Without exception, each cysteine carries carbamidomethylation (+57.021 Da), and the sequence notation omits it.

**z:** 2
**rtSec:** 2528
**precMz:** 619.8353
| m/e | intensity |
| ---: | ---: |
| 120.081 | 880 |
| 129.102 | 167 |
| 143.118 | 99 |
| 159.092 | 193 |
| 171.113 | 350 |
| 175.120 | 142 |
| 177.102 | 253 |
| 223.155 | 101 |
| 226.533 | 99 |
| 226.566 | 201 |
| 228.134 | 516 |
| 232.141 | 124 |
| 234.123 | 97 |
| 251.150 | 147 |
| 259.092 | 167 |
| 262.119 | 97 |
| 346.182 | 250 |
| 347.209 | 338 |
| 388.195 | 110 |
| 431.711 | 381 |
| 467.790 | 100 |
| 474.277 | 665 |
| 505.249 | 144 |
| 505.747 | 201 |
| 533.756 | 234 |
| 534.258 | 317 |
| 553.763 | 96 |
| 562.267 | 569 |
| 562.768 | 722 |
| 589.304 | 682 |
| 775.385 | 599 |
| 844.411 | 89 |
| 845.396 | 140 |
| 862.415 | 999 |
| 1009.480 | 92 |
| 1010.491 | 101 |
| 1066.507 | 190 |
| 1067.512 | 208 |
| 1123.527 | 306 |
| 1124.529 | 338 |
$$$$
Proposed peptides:
1) HLLKVEEIEE | 0.60
Measured neutral mass: 1237.656 Da
Assignments:
- a2, 223.155
- b2, 251.150
- y2-H2O, 259.092

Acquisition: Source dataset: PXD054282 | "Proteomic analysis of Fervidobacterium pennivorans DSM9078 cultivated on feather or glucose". In terms of species, the sample is from Fervidobacterium pennivorans DSM 9078. Conditions of this sample: strain: DSM 9078; genome: CP003260. Digestion: trypsin. Spectra from Orbitrap Exploris 480.